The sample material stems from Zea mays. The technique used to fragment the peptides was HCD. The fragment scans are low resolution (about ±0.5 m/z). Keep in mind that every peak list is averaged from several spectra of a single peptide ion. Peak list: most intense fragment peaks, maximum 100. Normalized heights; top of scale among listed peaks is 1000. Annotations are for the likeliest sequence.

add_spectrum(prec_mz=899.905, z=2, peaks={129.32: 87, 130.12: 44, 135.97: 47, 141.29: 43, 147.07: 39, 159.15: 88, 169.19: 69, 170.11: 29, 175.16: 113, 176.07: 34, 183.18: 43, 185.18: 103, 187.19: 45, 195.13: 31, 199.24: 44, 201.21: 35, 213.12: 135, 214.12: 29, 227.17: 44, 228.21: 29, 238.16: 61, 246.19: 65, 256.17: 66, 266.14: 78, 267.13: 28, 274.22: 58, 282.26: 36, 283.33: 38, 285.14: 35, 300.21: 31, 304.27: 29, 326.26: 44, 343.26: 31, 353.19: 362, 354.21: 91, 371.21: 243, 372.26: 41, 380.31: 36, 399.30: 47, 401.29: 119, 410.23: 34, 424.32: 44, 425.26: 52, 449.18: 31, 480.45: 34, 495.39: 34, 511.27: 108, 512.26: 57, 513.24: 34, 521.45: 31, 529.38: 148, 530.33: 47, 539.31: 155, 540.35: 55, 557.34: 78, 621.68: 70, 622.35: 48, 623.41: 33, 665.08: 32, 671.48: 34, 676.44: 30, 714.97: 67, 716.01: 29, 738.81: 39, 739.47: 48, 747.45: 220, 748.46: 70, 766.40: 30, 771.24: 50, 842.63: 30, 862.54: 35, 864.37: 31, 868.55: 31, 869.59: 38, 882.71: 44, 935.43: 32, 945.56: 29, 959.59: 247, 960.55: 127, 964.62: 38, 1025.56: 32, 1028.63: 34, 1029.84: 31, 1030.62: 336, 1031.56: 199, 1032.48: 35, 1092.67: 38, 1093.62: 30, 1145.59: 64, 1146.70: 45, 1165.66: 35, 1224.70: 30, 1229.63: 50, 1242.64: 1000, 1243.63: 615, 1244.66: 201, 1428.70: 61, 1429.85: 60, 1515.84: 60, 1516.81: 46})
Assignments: [(175.16, "y1 +R"), (304.27, "y2 +E"), (401.29, "y3 +P"), (529.38, "y4 +Q"), (676.44, "y5 +F"), (747.45, "y6 +A"), (862.54, "y7 +D"), (959.59, "y8 +P"), (1030.62, "y9 +A"), (1145.59, "y10 +D"), (1242.64, "y11 +P"), (1428.70, "y12 +W"), (1515.84, "y13 +S"), (213.12, "b2 +DP"), (371.21, "b4 +AS"), (557.34, "b5 +W"), (511.27, "y4-H2O"), (1224.70, "y11-H2O"), (195.13, "b2-H2O"), (266.14, "b3-H2O"), (353.19, "b4-H2O"), (539.31, "b5-H2O"), (185.18, "a2"), (256.17, "a3"), (343.26, "a4"), (159.15, "immonium W"), (354.21, "b4-H2O iso1"), (372.26, "b4 iso1"), (530.33, "y4 iso1"), (540.35, "b5-H2O iso1"), (748.46, "y6 iso1"), (960.55, "y8 iso1"), (1031.56, "y9 iso1"), (1146.70, "y10 iso1"), (1243.63, "y11 iso1"), (1429.85, "y12 iso1"), (1516.81, "y13 iso1")]
Top candidate: DPASWPDAPDAFQPER [0.99]
Chemical formula: C80H111N21O27
Intensity explained: 66%
Cleavages seen: 14 of 15
Source protein: Dimethylnonatriene synthase (CYP92C5, A0A1D6HSP4)
Organism: Zea mays
Order not fixed by the main ion series: D1-P2